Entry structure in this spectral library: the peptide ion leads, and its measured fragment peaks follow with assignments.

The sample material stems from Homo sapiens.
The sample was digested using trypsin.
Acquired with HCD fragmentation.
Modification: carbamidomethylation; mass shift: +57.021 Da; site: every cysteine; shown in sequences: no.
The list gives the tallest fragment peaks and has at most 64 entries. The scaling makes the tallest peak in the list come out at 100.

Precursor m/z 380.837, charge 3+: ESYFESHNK
mass_to_charge: 84.082 y: 100 ion: imm(K-17)
mass_to_charge: 86.097 y: 97
mass_to_charge: 136.076 y: 85 ion: imm(Y)
mass_to_charge: 120.081 y: 48 ion: imm(F)
mass_to_charge: 129.103 y: 46 ion: y1-18
mass_to_charge: 84.045 y: 43 ion: imm(E-18)
mass_to_charge: 175.120 y: 31
mass_to_charge: 147.113 y: 30 ion: y1
mass_to_charge: 110.072 y: 30 ion: imm(H)
mass_to_charge: 102.056 y: 28 ion: a1
mass_to_charge: 362.823 y: 26
mass_to_charge: 201.124 y: 25
mass_to_charge: 633.363 y: 23
mass_to_charge: 130.087 y: 20 ion: y1-17
mass_to_charge: 268.141 y: 19
mass_to_charge: 371.717 y: 17
mass_to_charge: 112.088 y: 15
mass_to_charge: 319.173 y: 15
mass_to_charge: 245.128 y: 13
mass_to_charge: 171.077 y: 12
mass_to_charge: 223.109 y: 12
mass_to_charge: 485.247 y: 12 ion: y4
mass_to_charge: 126.055 y: 11
mass_to_charge: 298.644 y: 11 ion: y5-18^2+
mass_to_charge: 187.108 y: 10
mass_to_charge: 531.299 y: 9
mass_to_charge: 614.289 y: 9 ion: y5
mass_to_charge: 249.125 y: 9
mass_to_charge: 158.093 y: 9
mass_to_charge: 261.157 y: 8 ion: y2
mass_to_charge: 101.072 y: 8
mass_to_charge: 157.134 y: 8
mass_to_charge: 244.167 y: 8
mass_to_charge: 283.146 y: 7
mass_to_charge: 173.129 y: 7
mass_to_charge: 648.322 y: 7
mass_to_charge: 217.082 y: 7 ion: b2
mass_to_charge: 532.296 y: 6
mass_to_charge: 143.118 y: 6
mass_to_charge: 199.072 y: 6 ion: b2-18
mass_to_charge: 267.657 y: 6
mass_to_charge: 258.146 y: 6
mass_to_charge: 197.128 y: 6
mass_to_charge: 353.231 y: 6
mass_to_charge: 199.181 y: 6
mass_to_charge: 563.249 y: 6
mass_to_charge: 226.156 y: 6
mass_to_charge: 430.205 y: 6
mass_to_charge: 115.087 y: 6
mass_to_charge: 463.229 y: 5
mass_to_charge: 362.183 y: 5
mass_to_charge: 276.156 y: 5
mass_to_charge: 169.098 y: 5
mass_to_charge: 603.350 y: 5
mass_to_charge: 204.135 y: 5
mass_to_charge: 646.356 y: 5
mass_to_charge: 282.129 y: 5
mass_to_charge: 498.306 y: 5
mass_to_charge: 88.040 y: 5
mass_to_charge: 234.145 y: 5
mass_to_charge: 761.363 y: 5 ion: y6
mass_to_charge: 317.184 y: 5
mass_to_charge: 389.241 y: 5
mass_to_charge: 371.223 y: 5
Match probability: 0.99

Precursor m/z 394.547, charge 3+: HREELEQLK
mass_to_charge: 86.097 y: 100 ion: imm(L/I)
mass_to_charge: 563.279 y: 57
mass_to_charge: 84.082 y: 33 ion: imm(K-17)
mass_to_charge: 129.103 y: 30 ion: y1-18
mass_to_charge: 199.181 y: 29
mass_to_charge: 147.113 y: 23 ion: y1
mass_to_charge: 130.087 y: 22 ion: y1-17
mass_to_charge: 397.694 y: 22 ion: b6^2+
mass_to_charge: 676.360 y: 21
mass_to_charge: 461.723 y: 17 ion: b7^2+
mass_to_charge: 84.045 y: 17 ion: imm(E-18)
mass_to_charge: 101.072 y: 15 ion: imm(Q)
mass_to_charge: 406.207 y: 15
mass_to_charge: 276.630 y: 14 ion: b4^2+
mass_to_charge: 110.072 y: 14 ion: imm(H)
mass_to_charge: 794.379 y: 13 ion: b6
mass_to_charge: 173.129 y: 11
mass_to_charge: 227.176 y: 9
mass_to_charge: 333.172 y: 9 ion: b5^2+
mass_to_charge: 157.134 y: 8
mass_to_charge: 232.141 y: 8
mass_to_charge: 294.167 y: 7 ion: b2
mass_to_charge: 658.349 y: 7
mass_to_charge: 102.056 y: 7 ion: imm(E)
mass_to_charge: 922.441 y: 6 ion: b7
mass_to_charge: 319.176 y: 6
mass_to_charge: 329.681 y: 6
mass_to_charge: 552.256 y: 6 ion: b4
mass_to_charge: 589.333 y: 6
mass_to_charge: 143.118 y: 6
mass_to_charge: 605.316 y: 6
mass_to_charge: 262.633 y: 5
mass_to_charge: 175.119 y: 5
mass_to_charge: 665.338 y: 5 ion: b5
mass_to_charge: 587.322 y: 5
mass_to_charge: 336.682 y: 4
mass_to_charge: 573.264 y: 4
mass_to_charge: 453.214 y: 4 ion: b7-17^2+
mass_to_charge: 447.725 y: 4
mass_to_charge: 519.254 y: 4
mass_to_charge: 302.166 y: 4
mass_to_charge: 388.545 y: 4 ion: precursor-18^3+
mass_to_charge: 89.071 y: 3
mass_to_charge: 281.144 y: 3
mass_to_charge: 185.092 y: 3
mass_to_charge: 260.197 y: 3 ion: y2
mass_to_charge: 361.185 y: 3
mass_to_charge: 383.696 y: 3
mass_to_charge: 452.717 y: 3 ion: b7-18^2+
mass_to_charge: 218.150 y: 3
mass_to_charge: 171.113 y: 3
mass_to_charge: 527.260 y: 3
mass_to_charge: 86.091 y: 3
mass_to_charge: 448.218 y: 3
mass_to_charge: 213.577 y: 3
mass_to_charge: 586.317 y: 3
mass_to_charge: 923.434 y: 3
mass_to_charge: 343.678 y: 3
mass_to_charge: 129.066 y: 3
mass_to_charge: 371.231 y: 3 ion: y3-17
mass_to_charge: 293.662 y: 3
mass_to_charge: 136.075 y: 3
mass_to_charge: 185.130 y: 3
mass_to_charge: 201.124 y: 2
Match probability: 0.99